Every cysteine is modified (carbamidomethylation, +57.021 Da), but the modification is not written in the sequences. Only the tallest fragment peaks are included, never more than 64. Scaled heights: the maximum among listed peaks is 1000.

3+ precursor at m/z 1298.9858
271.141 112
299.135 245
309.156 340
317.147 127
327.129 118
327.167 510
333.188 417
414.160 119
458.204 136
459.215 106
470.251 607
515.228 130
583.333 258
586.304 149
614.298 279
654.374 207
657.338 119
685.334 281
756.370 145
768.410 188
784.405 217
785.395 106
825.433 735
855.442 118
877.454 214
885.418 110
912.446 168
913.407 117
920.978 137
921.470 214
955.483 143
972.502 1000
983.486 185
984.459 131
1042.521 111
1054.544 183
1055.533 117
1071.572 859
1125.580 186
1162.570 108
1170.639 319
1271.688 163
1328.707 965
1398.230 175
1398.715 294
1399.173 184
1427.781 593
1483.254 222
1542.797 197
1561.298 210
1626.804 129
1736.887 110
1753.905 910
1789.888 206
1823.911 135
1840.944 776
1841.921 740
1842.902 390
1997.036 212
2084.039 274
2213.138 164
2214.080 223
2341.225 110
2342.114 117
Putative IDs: {"NTTPTQMGVAVAQAALQESGVSPNDVGTVVFGNAIHSAR": 0.99}
Chemical formula: C165H268N50O57S | Theoretical neutral mass: 3893.9330 Da | Precursor error: +0.7 ppm | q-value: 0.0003 | Protein: Acetyl-CoA C-acetyltransferase (M513_10372, A0A085NEL3) | Location: 26-64 | Protein's organism: Trichuris suis
Fragment assignments: y3 333.188 | y4 470.251 | y5 583.333 | y6 654.374 | y7 768.410 | y8 825.433 | y9 972.502 | y10 1071.572 | y11 1170.639 | y12 1271.688 | y13 1328.707 | y14 1427.781 | y15 1542.797 | y17 1753.905 | y17^2 877.454 | y18 1840.944 | y18^2 920.978 | y20 1997.036 | y21 2084.039 | y21^2 1042.521 | y22 2213.138 | y28^2 1398.230 | y30^2 1483.254 | y32^2 1561.298 | y33^2 1626.804 | y36^2 1789.888 | b3 317.147 | y9-NH3 955.483 | y10-NH3 1054.544 | y17-NH3 1736.887 | y18-NH3 1823.911 | y18-NH3^2 912.446 | y23-NH3^2 1162.570 | b3-H2O 299.135 | b9-NH3 913.407 | b10-NH3 984.459 | internal AQA 271.141 | internal PTQ-H2O 309.156 | internal PND 327.129 | internal PTQ 327.167 | internal SPND 414.160 | internal PTQMG 515.228 | internal PTQMGV 614.298

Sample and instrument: Species of origin: Trichuris suis. The enzyme used for digestion was trypsin. Run on Q Exactive.